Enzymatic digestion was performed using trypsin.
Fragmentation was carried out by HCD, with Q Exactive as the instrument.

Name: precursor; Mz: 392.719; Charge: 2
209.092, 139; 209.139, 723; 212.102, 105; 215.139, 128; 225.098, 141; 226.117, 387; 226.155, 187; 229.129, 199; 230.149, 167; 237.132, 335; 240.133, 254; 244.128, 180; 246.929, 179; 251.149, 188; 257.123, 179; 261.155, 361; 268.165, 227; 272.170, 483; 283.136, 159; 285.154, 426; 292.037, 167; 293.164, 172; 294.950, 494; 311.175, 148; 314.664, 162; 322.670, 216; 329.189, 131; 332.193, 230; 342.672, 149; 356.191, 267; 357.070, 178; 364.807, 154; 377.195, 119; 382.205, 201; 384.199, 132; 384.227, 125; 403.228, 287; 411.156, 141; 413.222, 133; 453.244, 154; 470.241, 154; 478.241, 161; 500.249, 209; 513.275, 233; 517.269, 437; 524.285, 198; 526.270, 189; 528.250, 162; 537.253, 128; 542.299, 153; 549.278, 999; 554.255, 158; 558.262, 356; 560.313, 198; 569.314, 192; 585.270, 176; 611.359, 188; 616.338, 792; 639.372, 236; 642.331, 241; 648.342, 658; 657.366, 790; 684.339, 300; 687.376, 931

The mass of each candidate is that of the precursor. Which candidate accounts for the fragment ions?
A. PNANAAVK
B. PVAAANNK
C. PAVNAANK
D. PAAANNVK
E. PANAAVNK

Candidate C.

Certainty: 99%
Peak assignments: y2-NH3 244.128 | int. NAA 257.123 | y2 261.155 | b3 268.165 | int. AVN 285.154 | y3 332.193 | int. AVNA 356.191 | b4 382.205 | y4 403.228 | b5 453.244 | y5-NH3 500.249 | y5 517.269 | b6 524.285 | y6 616.338 | y7 687.376